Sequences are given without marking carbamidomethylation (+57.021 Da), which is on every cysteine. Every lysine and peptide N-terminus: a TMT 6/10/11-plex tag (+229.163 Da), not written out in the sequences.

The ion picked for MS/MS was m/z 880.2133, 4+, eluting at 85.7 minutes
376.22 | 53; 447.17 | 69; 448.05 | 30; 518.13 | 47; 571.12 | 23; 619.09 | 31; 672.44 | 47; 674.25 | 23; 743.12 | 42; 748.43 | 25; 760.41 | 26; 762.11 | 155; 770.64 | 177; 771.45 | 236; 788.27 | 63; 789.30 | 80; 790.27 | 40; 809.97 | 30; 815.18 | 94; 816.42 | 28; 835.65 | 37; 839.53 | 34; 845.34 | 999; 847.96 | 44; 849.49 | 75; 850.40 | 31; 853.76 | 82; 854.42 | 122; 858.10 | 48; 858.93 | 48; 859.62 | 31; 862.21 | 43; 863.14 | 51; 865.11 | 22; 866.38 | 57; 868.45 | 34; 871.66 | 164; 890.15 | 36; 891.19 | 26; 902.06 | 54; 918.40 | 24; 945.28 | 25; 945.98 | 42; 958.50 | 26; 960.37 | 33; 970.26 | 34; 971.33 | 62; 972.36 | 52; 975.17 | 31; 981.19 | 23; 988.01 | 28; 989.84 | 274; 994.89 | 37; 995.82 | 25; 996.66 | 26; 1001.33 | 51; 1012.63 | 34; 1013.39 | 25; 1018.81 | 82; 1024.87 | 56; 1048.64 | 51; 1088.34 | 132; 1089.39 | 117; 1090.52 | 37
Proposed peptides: {"DSATLEEIPLTQTSDFPPTATPASAQTAAK": 0.90}
PTMs: only the fixed ones | Mass error: -0.0 ppm | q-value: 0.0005 | From protein: Protocadherin 1 (Pcdh1, F7BJK1) | Organism: Mus musculus | Neutral mass: 3516.824 Da
Interpreted peaks:
376.22 → y1
447.17 → y2
518.13 → y3
989.84 → b16++
1088.34 → b8

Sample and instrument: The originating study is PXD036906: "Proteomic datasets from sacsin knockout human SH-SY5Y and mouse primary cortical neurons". Sample species: Mus musculus. Protease: trypsin. The data were collected using CID fragmentation. Low-resolution MS/MS; allow 0.5 m/z on fragment masses.